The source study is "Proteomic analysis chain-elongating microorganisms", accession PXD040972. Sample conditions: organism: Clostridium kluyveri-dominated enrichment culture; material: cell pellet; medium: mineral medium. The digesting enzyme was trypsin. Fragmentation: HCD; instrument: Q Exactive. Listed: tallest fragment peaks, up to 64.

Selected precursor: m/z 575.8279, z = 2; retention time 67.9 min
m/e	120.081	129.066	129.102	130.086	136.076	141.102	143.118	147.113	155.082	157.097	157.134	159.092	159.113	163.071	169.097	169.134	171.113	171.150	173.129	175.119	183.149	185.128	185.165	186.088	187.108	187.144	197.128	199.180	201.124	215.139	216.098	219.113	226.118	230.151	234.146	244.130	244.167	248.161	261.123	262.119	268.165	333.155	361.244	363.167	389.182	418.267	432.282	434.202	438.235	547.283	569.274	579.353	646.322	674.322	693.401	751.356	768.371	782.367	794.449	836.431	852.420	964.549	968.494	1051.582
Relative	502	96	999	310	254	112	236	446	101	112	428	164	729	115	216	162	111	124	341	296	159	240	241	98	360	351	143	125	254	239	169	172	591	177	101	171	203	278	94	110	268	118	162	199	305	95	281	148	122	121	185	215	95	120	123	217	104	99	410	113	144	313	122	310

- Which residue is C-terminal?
  It is lysine (K).

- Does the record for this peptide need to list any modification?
  Nope.

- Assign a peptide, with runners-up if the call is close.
  VSGLTNFAITK
Chance of being right: 99%
Other candidates: n/a

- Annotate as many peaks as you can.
  129.102 y1-H2O, 159.113 a2, 226.118 b3-H2O, 120.081 imm F, 147.113 y1, 794.449 y7, 187.108 b2, 964.549 y9, 1051.582 y10, 130.086 y1-NH3, 432.282 y4, 248.161 y2, 169.097 b2-H2O, 579.353 y5, 363.167 internal-TNF, 230.151 y2-H2O, 244.130 b3, 361.244 y3, 434.202 internal-TNFA, 693.401 y6, 333.155 internal-NFA

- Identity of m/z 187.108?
  The signal at m/z 187.108 corresponds to b2, namely the first 2 residues (VS), charge 1+.